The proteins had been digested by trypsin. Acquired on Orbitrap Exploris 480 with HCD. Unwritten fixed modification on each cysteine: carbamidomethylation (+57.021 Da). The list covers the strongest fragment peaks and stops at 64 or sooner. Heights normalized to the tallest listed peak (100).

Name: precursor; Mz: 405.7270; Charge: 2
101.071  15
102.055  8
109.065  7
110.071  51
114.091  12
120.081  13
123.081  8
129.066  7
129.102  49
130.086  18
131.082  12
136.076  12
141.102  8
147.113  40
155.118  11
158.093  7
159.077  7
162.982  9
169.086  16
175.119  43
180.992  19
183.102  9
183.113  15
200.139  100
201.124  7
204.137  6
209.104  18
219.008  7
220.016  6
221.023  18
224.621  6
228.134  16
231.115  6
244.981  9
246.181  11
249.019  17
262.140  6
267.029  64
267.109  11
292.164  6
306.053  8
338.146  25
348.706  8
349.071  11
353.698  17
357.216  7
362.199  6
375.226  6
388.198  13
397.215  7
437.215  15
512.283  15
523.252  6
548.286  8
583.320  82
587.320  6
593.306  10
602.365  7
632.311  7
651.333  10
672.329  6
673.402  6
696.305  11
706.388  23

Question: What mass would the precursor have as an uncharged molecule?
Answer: 809.439 Da, i.e. (m/z − 1.00728) × 2.

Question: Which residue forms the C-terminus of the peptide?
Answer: K = lysine.

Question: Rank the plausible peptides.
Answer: NIAHQ(deam)VK
Estimated probability: 95%
Competing matches: n/a

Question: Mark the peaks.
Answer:
* 200.139 = a2
* 583.320 = y5
* 110.071 = imm. H
* 129.102 = y1-18
* 147.113 = y1
* 338.146 = int. AHQ(deam)
* 130.086 = y1-17
* 228.134 = b2
* 512.283 = y4
* 437.215 = int. AHQ(deam)V
* 246.181 = y2
* 348.706 = y6^2
* 357.216 = y3-18
* 397.215 = precursor-17^2
* 375.226 = y3
* 292.164 = y5^2

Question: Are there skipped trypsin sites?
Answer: Zero missed sites.

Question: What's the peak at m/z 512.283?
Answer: The peak at m/z 512.283 comes from y4, that is, the last 4 residues (HQVK), charge 1+.

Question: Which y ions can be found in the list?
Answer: y1, y2, y3, y4, y5 and y6.